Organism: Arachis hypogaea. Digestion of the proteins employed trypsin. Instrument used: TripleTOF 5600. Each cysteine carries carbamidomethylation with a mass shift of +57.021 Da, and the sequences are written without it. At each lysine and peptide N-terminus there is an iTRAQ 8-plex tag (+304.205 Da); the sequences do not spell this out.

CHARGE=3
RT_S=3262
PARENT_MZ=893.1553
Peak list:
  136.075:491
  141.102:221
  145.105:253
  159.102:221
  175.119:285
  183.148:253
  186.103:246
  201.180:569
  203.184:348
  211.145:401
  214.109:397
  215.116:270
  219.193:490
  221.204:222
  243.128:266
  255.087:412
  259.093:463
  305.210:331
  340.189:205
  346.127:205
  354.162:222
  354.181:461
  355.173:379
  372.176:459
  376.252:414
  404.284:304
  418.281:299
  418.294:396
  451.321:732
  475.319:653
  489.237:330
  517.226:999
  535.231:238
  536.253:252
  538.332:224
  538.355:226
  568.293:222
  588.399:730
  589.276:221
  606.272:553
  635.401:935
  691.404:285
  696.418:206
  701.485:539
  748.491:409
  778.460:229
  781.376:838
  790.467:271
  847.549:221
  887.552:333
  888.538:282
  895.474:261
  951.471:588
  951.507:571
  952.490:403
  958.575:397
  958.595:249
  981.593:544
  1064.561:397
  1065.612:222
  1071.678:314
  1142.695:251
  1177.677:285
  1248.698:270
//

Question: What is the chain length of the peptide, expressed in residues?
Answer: Number of residues: 20.

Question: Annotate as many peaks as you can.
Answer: {"451.321": "y1 +K", "538.355": "y2 +S", "635.401": "y3 +P", "748.491": "y4 +L", "847.549": "y5 +V", "538.332": "y7++ +DL", "376.252": "b1 +A", "475.319": "b2 +V", "588.399": "b3 +I", "701.485": "b4 +L", "887.552": "b6 +GE", "958.595": "b7 +A", "1071.678": "b8 +L", "1142.695": "b9 +A", "951.507": "y15-H2O++", "346.127": "int(SEE)", "305.210": "intact tag"}

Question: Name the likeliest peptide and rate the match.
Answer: AVILGEALASEEDDLVLPSK (prob. 0.99)

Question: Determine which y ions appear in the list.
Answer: y1, y2, y3, y4, y5 and y7.

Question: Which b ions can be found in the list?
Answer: b1, b2, b3, b4, b6, b7, b8 and b9.